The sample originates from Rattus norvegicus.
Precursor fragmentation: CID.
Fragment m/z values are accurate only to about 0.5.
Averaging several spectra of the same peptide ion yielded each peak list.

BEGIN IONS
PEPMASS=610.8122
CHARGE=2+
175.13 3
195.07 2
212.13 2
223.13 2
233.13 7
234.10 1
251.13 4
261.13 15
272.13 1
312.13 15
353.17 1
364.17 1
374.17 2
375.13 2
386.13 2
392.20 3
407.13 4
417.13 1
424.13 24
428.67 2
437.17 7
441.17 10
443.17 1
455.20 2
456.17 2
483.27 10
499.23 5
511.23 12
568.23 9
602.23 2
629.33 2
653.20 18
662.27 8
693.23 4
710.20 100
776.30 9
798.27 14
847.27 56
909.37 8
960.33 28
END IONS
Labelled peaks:
175.13: y1 +R
312.13: y2 +H
441.17: y3 +E
653.20: y5 +PD
710.20: y6 +G
847.27: y7 +H
960.33: y8 +I
261.13: b2 +FL
374.17: b3 +I
511.23: b4 +H
568.23: b5 +G
909.37: b8 +PDE
455.20: b8 2+
693.23: y6-NH3
233.13: a2
483.27: a4
424.13: y3-NH3 or y7 2+
Proposed peptide: FLIHGPDEHR (prob. 0.99)
Modifications: none; Chemical formula: C55H81N17O15; Order not shown by the fragments: F1-L2, P6-D7